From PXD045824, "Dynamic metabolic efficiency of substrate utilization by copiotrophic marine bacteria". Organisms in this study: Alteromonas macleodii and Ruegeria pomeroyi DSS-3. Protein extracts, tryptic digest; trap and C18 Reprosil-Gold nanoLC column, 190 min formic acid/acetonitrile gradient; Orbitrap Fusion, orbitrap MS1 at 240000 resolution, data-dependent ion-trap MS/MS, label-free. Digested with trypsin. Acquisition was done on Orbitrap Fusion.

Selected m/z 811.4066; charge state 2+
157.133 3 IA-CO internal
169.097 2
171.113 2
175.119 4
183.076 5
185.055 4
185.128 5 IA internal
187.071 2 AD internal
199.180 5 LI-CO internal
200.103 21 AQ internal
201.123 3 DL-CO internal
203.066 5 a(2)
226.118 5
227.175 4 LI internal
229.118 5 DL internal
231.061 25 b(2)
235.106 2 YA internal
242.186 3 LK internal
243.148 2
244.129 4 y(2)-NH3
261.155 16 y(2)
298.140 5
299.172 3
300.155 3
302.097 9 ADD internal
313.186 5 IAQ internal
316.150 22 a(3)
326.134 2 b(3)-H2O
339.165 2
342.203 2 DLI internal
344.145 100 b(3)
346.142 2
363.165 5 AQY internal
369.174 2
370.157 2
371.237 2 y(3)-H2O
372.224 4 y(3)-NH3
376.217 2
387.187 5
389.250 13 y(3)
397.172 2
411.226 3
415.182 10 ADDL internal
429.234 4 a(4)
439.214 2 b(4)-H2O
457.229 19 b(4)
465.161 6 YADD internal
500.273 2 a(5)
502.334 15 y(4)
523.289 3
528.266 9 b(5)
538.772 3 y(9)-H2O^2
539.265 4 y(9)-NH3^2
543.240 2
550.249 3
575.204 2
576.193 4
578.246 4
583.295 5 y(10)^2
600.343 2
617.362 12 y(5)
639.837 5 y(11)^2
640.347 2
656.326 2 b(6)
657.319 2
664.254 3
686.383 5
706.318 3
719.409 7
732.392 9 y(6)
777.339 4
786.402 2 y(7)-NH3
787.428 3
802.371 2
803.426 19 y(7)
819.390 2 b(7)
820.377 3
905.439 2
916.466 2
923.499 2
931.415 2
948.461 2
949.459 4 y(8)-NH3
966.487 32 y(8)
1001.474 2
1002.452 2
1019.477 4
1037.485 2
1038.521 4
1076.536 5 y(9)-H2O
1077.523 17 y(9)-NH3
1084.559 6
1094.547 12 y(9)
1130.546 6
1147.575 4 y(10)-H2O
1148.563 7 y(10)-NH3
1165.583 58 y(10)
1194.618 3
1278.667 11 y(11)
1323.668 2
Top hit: DDLIAQYADDLKNK (secure, 99%)
Theoretical neutral mass: 1620.7995 Da; Bond coverage: 11 of 13; Taxon: Ruegeria pomeroyi; Observed mass: 1620.799 Da; Order not fixed by the main ion series: N13-K14
Likely interfering peptide: LGEMISEIQNETPAETPTDVVR [z=3] - b(2) 171.113, y(1) 175.119, b(3) 300.155, y(6) 686.383, y(7) 787.428, y(10) 1084.559